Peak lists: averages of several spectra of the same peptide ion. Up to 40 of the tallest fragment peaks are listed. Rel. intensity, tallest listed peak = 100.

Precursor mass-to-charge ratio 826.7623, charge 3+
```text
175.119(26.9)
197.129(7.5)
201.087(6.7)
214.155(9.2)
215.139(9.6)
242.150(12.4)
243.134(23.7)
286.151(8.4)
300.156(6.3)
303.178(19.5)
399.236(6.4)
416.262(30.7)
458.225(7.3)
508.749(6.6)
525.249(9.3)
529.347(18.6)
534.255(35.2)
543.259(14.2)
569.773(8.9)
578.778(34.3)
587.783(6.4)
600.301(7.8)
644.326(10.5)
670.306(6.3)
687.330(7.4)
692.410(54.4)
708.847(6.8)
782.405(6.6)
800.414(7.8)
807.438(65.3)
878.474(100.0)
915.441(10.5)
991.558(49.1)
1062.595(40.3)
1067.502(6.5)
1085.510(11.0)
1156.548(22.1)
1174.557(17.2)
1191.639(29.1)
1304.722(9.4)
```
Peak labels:
175.119	y1
303.178	y2
416.262	y3
529.347	y4
692.410	y5
807.438	y6
878.474	y7
991.558	y8
1062.595	y9
1191.639	y10
1304.722	y11
242.150	b2
600.301	b5
687.330	b6
800.414	b7
915.441	b8
1174.557	b11
286.151	y2-NH3
399.236	y3-NH3
670.306	b6-NH3
1085.510	b10-H2O
1156.548	b11-H2O
214.155	a2
197.129	LT-H2O internal
201.087	EA internal
215.139	LT internal
243.134	LE internal
300.156	LAD internal
458.225	EQSL internal
Putative peptide: QLTEQSLDTSALEALADYIIQR
Estimated confidence: firm, 99%
Monoisotopic mass: 2477.2649 Da; Bond coverage: 16 of 21

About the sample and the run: Source species: Escherichia coli. Spectra were acquired by HCD fragmentation.